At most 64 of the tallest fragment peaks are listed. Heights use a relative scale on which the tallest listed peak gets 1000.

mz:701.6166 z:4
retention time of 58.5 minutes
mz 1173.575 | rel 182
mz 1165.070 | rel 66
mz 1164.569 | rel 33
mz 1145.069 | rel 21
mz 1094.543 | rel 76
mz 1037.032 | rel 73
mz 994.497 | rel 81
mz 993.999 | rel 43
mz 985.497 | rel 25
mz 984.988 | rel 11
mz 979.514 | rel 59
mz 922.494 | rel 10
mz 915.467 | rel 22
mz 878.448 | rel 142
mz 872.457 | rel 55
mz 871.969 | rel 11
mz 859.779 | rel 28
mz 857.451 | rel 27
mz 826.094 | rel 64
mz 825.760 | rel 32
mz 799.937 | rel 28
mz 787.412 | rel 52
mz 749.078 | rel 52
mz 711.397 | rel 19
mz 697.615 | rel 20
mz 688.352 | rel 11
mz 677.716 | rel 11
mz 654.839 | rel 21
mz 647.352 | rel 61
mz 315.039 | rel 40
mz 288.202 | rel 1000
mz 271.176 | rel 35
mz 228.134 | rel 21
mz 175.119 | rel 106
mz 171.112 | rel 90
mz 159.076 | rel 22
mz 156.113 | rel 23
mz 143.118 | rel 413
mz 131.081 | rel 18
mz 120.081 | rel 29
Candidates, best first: {"GLGTDDNTLIRVMVSRAEIDMLDIR": 0.90}
Modifications: none
Elemental formula: C117H203N35O40S2
Monoisotopic mass: 2802.4368 Da
Explained intensity: 68%
Bond coverage: 8 of 24
Protein's organism: Homo sapiens
Measured neutral mass: 2802.437 Da
Peaks accounted for:
mz 1173.575 | rel 182 | annotation ?
mz 1165.070 | rel 66 | annotation ?
mz 1164.569 | rel 33 | annotation ?
mz 1145.069 | rel 21 | annotation ?
mz 1094.543 | rel 76 | annotation ?
mz 1037.032 | rel 73 | annotation ?
mz 994.497 | rel 81 | annotation ?
mz 993.999 | rel 43 | annotation ?
mz 985.497 | rel 25 | annotation ?
mz 984.988 | rel 11 | annotation ?
mz 979.514 | rel 59 | annotation ?
mz 922.494 | rel 10 | annotation ?
mz 915.467 | rel 22 | annotation ?
mz 878.448 | rel 142 | annotation y23(3+)
mz 872.457 | rel 55 | annotation ?
mz 871.969 | rel 11 | annotation ?
mz 859.779 | rel 28 | annotation ?
mz 857.451 | rel 27 | annotation y7-18
mz 826.094 | rel 64 | annotation y21(3+) M+1
mz 825.760 | rel 32 | annotation y21(3+)
mz 799.937 | rel 28 | annotation ?
mz 787.412 | rel 52 | annotation y20(3+)
mz 749.078 | rel 52 | annotation y19(3+)
mz 711.397 | rel 19 | annotation ?
mz 697.615 | rel 20 | annotation ?
mz 688.352 | rel 11 | annotation ?
mz 677.716 | rel 11 | annotation ?
mz 654.839 | rel 21 | annotation ?
mz 647.352 | rel 61 | annotation y5
mz 315.039 | rel 40 | annotation ?
mz 288.202 | rel 1000 | annotation y2
mz 271.176 | rel 35 | annotation y2-17
mz 228.134 | rel 21 | annotation b3
mz 175.119 | rel 106 | annotation y1
mz 171.112 | rel 90 | annotation b2
mz 159.076 | rel 22 | annotation GT internal
mz 156.113 | rel 23 | annotation ?
mz 143.118 | rel 413 | annotation a2
mz 131.081 | rel 18 | annotation GT-28 internal
mz 120.081 | rel 29 | annotation ?

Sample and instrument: Sample from Homo sapiens. Protease used: trypsin. MS/MS fragmentation: HCD.